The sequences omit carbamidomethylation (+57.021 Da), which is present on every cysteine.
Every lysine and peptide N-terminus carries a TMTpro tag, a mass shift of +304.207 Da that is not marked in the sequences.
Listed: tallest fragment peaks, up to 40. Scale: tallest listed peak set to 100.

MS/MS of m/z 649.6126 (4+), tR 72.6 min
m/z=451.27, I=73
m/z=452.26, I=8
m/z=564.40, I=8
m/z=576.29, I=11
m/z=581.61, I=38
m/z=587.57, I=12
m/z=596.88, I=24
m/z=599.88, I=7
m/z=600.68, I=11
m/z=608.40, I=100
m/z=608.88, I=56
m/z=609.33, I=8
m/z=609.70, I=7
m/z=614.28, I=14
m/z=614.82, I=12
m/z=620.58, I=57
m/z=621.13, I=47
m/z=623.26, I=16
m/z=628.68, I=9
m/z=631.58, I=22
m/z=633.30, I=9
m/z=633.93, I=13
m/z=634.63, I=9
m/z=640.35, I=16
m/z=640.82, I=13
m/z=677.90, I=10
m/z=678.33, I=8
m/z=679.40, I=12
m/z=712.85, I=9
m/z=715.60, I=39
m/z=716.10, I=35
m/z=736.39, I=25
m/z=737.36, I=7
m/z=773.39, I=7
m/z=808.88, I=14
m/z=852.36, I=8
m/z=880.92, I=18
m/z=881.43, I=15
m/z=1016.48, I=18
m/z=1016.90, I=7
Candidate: DKYGTWDAASGVGDLK, probability 99%
Modified residues: only the fixed ones; Chemical formula: C98[13C]21H186N22[15N]6O35; Calculated mass: 2594.4162 Da; Mass error: +2.0 ppm; Matched intensity: 24%; Backbone bonds with an ion: 8 of 15; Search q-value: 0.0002; Source protein: D-alanyl-D-alanine carboxypeptidase (KY5_2768c, A0A291Q8D9); Residues: 68-83; Organism: Streptomyces formicae; Neutral mass: 2594.421 Da; Residues the ladder does not order: D1-T5, W6-A8, S10-G11
Assigned peaks:
451.27,y1
452.26,y1 isotope
564.40,y2
587.57,b5 2+
679.40,y3
736.39,y4
737.36,y4 isotope
773.39,b8 2+
808.88,b9 2+
880.92,b11 2+
1016.48,b14 2+

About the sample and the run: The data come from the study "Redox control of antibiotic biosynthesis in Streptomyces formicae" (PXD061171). Sample: Streptomyces formicae. The sample: material: whole-cell biomass; medium: SFM agar; time: 5 days growth. Cleaved with trypsin. Mass spectrometer Orbitrap Eclipse, fragmentation CID. Fragment masses are of low resolution, good to about 0.5 m/z.